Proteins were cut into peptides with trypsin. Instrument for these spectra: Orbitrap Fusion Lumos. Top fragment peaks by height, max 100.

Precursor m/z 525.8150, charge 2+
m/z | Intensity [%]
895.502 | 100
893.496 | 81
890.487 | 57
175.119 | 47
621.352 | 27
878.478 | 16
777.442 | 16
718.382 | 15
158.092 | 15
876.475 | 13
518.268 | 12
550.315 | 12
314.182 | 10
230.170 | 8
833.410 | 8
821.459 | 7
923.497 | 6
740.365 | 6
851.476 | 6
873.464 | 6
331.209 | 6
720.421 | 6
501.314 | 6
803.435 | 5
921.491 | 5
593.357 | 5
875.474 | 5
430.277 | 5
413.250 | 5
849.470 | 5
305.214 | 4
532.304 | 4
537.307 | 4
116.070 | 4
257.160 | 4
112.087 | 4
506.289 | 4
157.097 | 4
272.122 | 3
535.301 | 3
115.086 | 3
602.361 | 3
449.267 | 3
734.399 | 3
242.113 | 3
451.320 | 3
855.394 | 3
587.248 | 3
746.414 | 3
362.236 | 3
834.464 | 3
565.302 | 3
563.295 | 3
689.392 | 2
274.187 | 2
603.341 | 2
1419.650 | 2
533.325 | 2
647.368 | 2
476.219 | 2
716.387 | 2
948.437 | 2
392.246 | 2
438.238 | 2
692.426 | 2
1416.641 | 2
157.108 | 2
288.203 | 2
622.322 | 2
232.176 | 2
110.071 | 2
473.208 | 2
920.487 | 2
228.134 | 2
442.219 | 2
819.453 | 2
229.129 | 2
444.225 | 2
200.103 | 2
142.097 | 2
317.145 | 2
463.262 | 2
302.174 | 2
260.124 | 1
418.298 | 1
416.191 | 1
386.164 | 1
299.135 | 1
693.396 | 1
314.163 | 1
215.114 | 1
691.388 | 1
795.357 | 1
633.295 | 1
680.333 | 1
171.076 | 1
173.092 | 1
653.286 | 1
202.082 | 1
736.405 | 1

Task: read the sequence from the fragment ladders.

Precursor (2+) at m/z 525.8150: neutral mass 1049.615 Da.

The y-ion series, read from the C-terminus, with a start of 19.018 (water plus a proton):
y1 175.119: +156.101 = R
y2 274.187: +99.068 = V
y3 331.209: +57.022 = G
y4 430.277: +99.068 = V
y5 501.314: +71.037 = A
y6 602.361: +101.047 = T
y7 689.392: +87.031 = S
From the final y ion to the full peptide (MH+): 361.23 = G with the terminal +304.21

b-ion ladder, read starting at the N-terminus, from a single proton (1.007):
b1 362.236: +361.229 = G with the terminal +304.21
b2 449.267: +87.031 = S
b3 550.315: +101.048 = T
b4 621.352: +71.037 = A
b5 720.421: +99.069 = V
b6 777.442: +57.021 = G
What remains between the final b ion and the whole peptide (MH+, less water)? 255.17 = a gap consistent with R + V

Record: peptide [TMTpro]-GSTAVGVR, matched; mass 1049.615 Da, calculated.

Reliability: very high
What each peak is:
112.087: imm(R-NH3)
157.108: y1-H2O
158.092: y1-NH3
175.119: y1
228.134: internal AVG
242.113: internal STA-H2O
257.160: y2-NH3
260.124: internal STA
274.187: y2
305.214: whole tag
314.182: y3-NH3
331.209: y3
362.236: b1
413.250: y4-NH3
430.277: y4
449.267: b2
501.314: y5
532.304: b3-H2O
550.315: b3
593.357: a4
602.361: y6
603.341: b4-H2O
621.352: b4
689.392: y7
692.426: a5
720.421: b5
777.442: b6
Another precursor seems to contribute: [TMTpro]-LDNSAAR, 2+, precursor 525.80. Ions: y5 518.268, b2 533.325, y6 633.295, b3 647.368, b4 734.399, b6 876.475